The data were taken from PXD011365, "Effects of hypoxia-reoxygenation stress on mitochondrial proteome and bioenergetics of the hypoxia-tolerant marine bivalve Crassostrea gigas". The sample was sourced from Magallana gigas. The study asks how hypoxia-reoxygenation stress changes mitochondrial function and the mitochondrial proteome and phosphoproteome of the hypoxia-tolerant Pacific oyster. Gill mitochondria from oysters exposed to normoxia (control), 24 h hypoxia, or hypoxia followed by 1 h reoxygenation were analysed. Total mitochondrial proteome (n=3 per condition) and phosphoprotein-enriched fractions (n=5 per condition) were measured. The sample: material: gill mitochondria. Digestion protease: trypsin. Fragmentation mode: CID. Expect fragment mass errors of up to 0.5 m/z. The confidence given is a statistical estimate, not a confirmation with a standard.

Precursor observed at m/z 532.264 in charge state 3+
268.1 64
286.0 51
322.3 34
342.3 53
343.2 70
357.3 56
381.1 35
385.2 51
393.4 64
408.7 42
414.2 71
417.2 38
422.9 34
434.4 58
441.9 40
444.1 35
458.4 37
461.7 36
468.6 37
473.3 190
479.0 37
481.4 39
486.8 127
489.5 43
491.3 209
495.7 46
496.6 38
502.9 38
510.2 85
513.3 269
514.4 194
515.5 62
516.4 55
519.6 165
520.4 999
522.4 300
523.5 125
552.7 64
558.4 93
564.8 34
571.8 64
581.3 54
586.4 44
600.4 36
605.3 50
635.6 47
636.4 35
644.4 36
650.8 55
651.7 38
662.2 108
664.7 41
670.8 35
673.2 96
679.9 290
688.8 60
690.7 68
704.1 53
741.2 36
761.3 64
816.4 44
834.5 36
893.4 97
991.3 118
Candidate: FASEVAGVDDLGTTGR
Probability correct: 90%
Formula: C67H107N19O26 | Monoisotopic mass: 1593.7635 Da | Explained intensity: 25% | Cleavages seen: 6 of 15 | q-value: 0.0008 | Observed mass: 1593.770 Da | Order taken from the database: F1-A2, S3-A6, G12-R16
Explained peaks: 486.8 (y10-H2O++); 491.3 (y5); 522.4 (y11-H2O++); 605.3 (b6); 662.2 (b7); 673.2 (b14-H2O++); 679.9 (y14-H2O++); 688.8 (y14++); 761.3 (b8); 991.3 (b10)